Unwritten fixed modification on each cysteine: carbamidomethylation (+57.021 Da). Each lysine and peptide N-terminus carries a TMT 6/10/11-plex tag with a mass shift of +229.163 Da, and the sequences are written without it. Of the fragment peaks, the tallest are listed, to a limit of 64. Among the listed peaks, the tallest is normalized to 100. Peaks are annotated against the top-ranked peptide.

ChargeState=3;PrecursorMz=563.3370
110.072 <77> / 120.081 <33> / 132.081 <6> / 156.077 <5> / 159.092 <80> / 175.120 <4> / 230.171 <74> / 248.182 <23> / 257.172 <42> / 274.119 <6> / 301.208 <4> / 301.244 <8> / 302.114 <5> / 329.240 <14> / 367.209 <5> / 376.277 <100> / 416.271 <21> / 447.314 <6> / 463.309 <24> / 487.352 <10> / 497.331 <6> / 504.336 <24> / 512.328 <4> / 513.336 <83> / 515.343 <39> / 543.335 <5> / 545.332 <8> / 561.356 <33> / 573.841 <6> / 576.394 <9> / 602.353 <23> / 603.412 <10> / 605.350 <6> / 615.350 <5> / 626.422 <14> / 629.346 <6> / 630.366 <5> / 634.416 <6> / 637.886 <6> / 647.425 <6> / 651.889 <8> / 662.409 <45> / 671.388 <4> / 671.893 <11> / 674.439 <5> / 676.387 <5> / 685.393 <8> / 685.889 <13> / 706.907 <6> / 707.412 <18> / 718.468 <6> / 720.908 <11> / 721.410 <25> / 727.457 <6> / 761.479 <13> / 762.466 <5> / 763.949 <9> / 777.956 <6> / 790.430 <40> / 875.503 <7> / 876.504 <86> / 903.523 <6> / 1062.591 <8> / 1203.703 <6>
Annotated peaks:
- 110.072: H immonium
- 120.081: F immonium
- 159.092: W immonium
- 230.171: intact tag
- 257.172: y2(2+)
- 274.119: int(DW-CO)
- 301.244: a1
- 302.114: int(DW)
- 329.240: b1
- 376.277: y1
- 416.271: b2
- 497.331: b3-H2O
- 513.336: y2
- 515.343: b3
- 626.422: y3
- 634.416: a4
- 662.409: b4
- 671.388: y9-H2O(2+)
- 761.479: b5
- 876.504: b6
- 1062.591: b7
Proposed peptides:
- VSVFVDWIHK (prob. 99%)
Molecular formula: C76[13C]8H128N16[15N]2O18
Calculated mass: 1686.9863 Da
Intensity explained: 63%
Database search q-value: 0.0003

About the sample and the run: The sample was sourced from Homo sapiens. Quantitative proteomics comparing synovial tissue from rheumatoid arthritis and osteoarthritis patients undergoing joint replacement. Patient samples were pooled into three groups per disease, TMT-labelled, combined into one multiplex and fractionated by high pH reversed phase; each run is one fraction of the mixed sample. Recorded for this sample: run type: fraction series; material: synovial tissue; mixed groups: rheumatoid arthritis pools and osteoarthritis pools; extract: high pH reversed-phase peptide fraction. Digestion enzyme: trypsin. Note that the data were acquired on Q Exactive with HCD fragmentation.